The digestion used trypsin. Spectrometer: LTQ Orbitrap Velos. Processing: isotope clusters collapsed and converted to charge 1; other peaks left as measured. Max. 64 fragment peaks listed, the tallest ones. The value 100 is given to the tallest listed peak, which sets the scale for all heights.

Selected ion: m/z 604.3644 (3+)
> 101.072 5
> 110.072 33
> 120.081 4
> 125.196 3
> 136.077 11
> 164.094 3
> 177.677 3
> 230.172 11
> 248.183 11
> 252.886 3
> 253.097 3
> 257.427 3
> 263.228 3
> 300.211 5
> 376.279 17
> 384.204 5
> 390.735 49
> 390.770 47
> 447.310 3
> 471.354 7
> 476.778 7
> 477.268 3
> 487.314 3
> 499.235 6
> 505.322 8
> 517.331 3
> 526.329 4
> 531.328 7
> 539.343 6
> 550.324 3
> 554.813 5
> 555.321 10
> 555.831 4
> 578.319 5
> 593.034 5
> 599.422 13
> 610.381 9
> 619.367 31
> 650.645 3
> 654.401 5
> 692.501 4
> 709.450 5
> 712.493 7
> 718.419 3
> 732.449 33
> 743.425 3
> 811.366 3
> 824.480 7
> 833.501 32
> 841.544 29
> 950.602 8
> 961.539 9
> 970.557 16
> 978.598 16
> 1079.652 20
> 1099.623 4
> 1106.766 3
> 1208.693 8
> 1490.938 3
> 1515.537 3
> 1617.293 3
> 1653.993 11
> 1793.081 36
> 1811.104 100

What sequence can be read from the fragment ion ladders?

Neutral precursor mass: 1810.071 Da, from m/z 604.3644 at charge 3+.

y ions: C-terminus first, starting mass water plus a proton (19.018):
y1 376.279: +357.261 = K(+229.16)
y2 505.322: +129.043 = E
y3 619.367: +114.045 = N
y4 732.449: +113.082 = L/I
y5 833.501: +101.052 = T
y6 970.557: +137.056 = H
From the final y ion to the full peptide (MH+): 840.52 = a gap (residues unknown)

Here is the b series, read from the N-terminus and starting from a proton (1.007):
b2 471.354: +470.347 = possibly K(+229.16) + L/I
b4 712.493: +241.139 = possibly L/I + Q
b5 841.544: +129.051 = E
b6 978.598: +137.054 = H
b7 1079.652: +101.054 = T

Result: {470.347}{241.139}EHTLNEK[+229.1629], incomplete where a mass is shown. Mass does not tell L from I, so L stands for either.

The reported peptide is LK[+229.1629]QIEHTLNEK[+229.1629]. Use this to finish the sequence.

LK[+229.1629] weighs 470.342, for the gap of 470.347.
QI weighs 241.143, for the gap of 241.139.
Total: 1810.072 Da calculated, 1810.071 Da from the precursor.

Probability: 99%
Peak labels: 376.28 y1, 505.32 y2, 619.37 y3, 732.45 y4, 833.50 y5, 970.56 y6, 471.35 b2, 300.21 b3^2, 712.49 b4, 841.54 b5, 978.60 b6, 1079.65 b7, 718.42 b10^2, 487.31 y2-18, 476.78 y6-18^2, 477.27 y6-17^2, 531.33 b7-18^2, 950.60 a6, 1811.10 precursor, 101.07 immonium Q, 110.07 immonium H, 230.17 whole tag